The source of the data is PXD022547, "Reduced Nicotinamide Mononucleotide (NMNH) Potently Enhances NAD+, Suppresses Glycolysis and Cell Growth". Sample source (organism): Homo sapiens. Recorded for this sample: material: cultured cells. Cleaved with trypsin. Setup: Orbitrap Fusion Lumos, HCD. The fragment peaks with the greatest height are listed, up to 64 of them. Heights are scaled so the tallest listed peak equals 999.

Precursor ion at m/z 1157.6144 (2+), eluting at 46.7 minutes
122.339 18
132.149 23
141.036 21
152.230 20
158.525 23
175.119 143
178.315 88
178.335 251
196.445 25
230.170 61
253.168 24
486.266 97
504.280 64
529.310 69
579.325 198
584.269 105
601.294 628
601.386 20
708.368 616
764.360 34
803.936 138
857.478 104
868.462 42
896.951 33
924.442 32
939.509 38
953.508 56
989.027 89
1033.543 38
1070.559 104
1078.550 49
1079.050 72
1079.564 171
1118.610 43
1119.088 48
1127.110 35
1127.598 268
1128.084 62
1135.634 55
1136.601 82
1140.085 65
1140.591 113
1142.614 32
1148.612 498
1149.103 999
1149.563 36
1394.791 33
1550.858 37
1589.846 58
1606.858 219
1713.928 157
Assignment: RLSEDYGVLK[+229.1629]TDEGIAYR (0.99)
Error: -1.1 ppm | Protein: Peroxiredoxin-2 (PRDX2, P32119) | Location: 110-127 | Organism: Homo sapiens
Peak annotations: y(1) (175.119) | y(5) (579.325) | y(6) (708.368) | y(8) (924.442) | y(10) (1394.791) | y(12) (1550.858) | y(13) (1713.928) | y(13)++ (857.478) | y(17)++ (1079.564) | b(4) (486.266) | b(5) (601.294) | b(6) (764.360) | b(9) (1033.543) | b(12) (1606.858) | b(12)++ (803.936) | b(13)++ (868.462) | b(15)++ (953.508) | b(16)++ (989.027) | b(17)++ (1070.559) | b(2)-NH3 (253.168) | b(5)-NH3 (584.269) | b(12)-NH3 (1589.846) | parent-H2O++ (1148.612) | parent-NH3++ (1149.103) | whole tag (230.170)